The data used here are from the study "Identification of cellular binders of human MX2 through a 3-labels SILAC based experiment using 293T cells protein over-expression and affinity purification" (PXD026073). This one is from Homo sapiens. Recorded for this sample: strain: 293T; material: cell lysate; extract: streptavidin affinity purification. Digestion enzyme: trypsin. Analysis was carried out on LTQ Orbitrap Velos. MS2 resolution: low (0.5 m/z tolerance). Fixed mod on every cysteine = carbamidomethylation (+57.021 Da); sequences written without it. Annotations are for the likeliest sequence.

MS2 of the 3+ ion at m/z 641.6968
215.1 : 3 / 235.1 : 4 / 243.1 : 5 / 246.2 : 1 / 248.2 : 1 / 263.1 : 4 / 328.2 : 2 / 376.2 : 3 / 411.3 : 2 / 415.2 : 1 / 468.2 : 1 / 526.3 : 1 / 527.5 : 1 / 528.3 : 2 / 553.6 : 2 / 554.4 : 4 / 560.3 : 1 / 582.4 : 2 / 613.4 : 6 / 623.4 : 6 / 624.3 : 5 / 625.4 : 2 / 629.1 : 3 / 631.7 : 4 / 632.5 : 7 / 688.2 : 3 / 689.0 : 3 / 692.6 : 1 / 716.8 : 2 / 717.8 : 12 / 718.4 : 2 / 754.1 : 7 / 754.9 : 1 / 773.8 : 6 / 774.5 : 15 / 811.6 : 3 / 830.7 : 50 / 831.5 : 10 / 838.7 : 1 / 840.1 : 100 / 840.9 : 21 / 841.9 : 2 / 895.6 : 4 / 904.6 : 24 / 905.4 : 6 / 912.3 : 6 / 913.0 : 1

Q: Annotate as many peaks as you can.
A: 717.8 y11++ | 774.5 y12++ +L | 830.7 y13++ +L | 263.1 b2+ +VY | 376.2 b3+ +L | 553.6 b9++ | 235.1 a2+

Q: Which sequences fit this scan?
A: VYLLYR(+6)PGHYDILYK(+4)
How sure: very strong, 99%
Runners-up: -

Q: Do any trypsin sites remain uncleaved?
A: None.

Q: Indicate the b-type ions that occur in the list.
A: b2, b3 and b9.

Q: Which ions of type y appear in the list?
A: y11, y12 and y13.